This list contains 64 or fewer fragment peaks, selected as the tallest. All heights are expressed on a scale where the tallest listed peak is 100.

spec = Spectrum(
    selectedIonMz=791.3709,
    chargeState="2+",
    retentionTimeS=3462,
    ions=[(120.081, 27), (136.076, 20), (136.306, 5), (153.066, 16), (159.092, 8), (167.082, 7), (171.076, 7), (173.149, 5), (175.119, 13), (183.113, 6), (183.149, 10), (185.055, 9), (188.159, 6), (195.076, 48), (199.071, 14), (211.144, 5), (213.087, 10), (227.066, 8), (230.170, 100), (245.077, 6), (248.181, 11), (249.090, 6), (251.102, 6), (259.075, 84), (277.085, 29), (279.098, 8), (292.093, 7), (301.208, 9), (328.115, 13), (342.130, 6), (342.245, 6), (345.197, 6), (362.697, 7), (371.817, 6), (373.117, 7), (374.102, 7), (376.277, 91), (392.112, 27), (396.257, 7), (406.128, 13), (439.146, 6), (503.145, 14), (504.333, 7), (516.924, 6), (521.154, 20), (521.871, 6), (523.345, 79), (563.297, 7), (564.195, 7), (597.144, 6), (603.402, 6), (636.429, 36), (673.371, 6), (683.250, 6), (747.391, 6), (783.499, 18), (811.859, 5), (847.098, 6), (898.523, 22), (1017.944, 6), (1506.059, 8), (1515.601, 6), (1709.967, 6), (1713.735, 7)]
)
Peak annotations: 376.277: y1, 523.345: y2, 636.429: y3, 783.499: y4, 898.523: y5, 277.085: b2, 406.128: b3, 521.154: b4, 213.087: b2-CH4SO, 259.075: b2-H2O, 342.130: b3-CH4SO, 503.145: b4-H2O, 249.090: a2, 227.066: internal ED-H2O, 245.077: internal ED, 251.102: internal DY-CO, 279.098: internal DY, 374.102: internal M[Oxidation]ED-H2O, 392.112: internal M[Oxidation]ED, 120.081: imm. F, 136.076: imm. Y, 230.170: intact tag
Best candidate: [Acetyl]-SM[Oxidation]EDYDFLFK[TMT6plex]
Confidence: 99%
Alternative assignments: none found
Mods: acetylation on the N-terminus, oxidation on M2 and a TMT 6/10/11-plex tag on K10
Molecular formula: C70[13C]4H105N12[15N]O23S
Calculated monoisotopic mass: 1580.7272 Da
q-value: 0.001
Taxon: Rattus norvegicus
Measured neutral mass: 1580.727 Da
Order taken from the database: S1-M2

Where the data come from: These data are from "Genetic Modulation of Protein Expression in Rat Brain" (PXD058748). Sample species: Rattus norvegicus. Sample details: material: whole brain. Protease for the digest: trypsin. How were the spectra acquired? On Orbitrap Fusion, using HCD.